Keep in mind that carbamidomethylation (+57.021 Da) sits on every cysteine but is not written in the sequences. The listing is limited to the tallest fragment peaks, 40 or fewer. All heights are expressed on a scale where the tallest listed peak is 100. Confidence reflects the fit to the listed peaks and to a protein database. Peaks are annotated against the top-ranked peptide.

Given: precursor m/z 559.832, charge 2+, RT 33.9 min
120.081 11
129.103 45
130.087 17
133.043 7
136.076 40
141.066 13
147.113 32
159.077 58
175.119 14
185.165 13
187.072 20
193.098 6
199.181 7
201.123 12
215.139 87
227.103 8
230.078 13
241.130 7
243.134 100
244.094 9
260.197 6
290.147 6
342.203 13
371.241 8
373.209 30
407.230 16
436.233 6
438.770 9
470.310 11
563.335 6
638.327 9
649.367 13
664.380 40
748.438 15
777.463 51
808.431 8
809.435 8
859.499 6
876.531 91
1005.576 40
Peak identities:
* 147.113 = y(1)
* 407.230 = y(3)
* 563.335 = y(4)
* 664.380 = y(5)
* 777.463 = y(6)
* 876.531 = y(7)
* 438.770 = y(7)^2+
* 1005.576 = y(8)
* 243.134 = b(2)
* 342.203 = b(3)
* 129.103 = y(1)-H2O
* 130.087 = y(1)-NH3
* 859.499 = y(7)-NH3
* 215.139 = a(2)
* 371.241 = int. ITR
* 470.310 = int. VITR
* 136.076 = immonium Y
Possible peptides:
#1 IEVITRPYK, probability 0.99
Mods: none; Calculated monoisotopic mass: 1117.6495 Da; Bond coverage: 7 of 8; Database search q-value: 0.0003; Precursor neutral mass: 1117.649 Da; Order not fixed by the main ion series: P7-Y8

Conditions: The sample: organism: Clostridium kluyveri-dominated enrichment culture; material: cell pellet; medium: mineral medium. The digest was prepared with trypsin. How were the spectra acquired? On Q Exactive, using HCD.